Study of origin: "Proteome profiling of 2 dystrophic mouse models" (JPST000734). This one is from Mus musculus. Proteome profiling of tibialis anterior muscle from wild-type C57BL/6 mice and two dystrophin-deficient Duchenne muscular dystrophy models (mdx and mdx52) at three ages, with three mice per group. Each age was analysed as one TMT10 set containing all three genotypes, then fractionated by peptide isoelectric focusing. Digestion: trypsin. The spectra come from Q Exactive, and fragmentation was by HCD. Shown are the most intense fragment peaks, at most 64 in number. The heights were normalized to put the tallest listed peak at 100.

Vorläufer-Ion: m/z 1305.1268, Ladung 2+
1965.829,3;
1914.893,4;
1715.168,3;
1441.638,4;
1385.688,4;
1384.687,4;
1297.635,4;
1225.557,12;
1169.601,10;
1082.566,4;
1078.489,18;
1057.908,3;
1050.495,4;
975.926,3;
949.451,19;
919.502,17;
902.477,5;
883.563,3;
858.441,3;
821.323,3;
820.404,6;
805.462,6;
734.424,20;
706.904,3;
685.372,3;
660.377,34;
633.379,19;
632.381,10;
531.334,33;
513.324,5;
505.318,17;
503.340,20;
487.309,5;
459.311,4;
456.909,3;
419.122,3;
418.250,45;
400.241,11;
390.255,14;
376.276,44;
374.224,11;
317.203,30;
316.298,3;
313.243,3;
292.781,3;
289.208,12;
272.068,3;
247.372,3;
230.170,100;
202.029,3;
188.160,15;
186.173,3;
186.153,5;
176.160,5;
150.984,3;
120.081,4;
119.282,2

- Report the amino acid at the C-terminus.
  That is lysine (K).

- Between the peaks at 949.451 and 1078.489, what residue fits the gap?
  Gap 129.038: glutamate (E), residue mass 129.043.

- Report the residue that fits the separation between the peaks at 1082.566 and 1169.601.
  The separation is 87.035, consistent with serine (S) at residue mass 87.032.

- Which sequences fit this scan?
  (+229.16)-STIEC(+57.02)EEFSQSYNATQEK(+229.16) (near certain)

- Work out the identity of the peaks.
  230.170 is tag ion, 418.250 is b2, 376.276 is y1, 660.377 is b4, 531.334 is b3, 317.203 is b1, 734.424 is y4, 503.340 is a3, 633.379 is y3, 949.451 is b6, 1078.489 is b7, 919.502 is y6, 505.318 is y2, 390.255 is a2, 289.208 is a1, 1225.557 is b8, 400.241 is b2-H2O, 1169.601 is y8, 632.381 is a4, 805.462 is y5, 820.404 is b5, 513.324 is b3-H2O, 487.309 is y2-H2O, 902.477 is y6-NH3, 1385.688 is y10 M+1, 1050.495 is a7, 120.081 is immonium F, 1082.566 is y7, 1384.687 is y10, 419.122 is internal EC(+57.02)E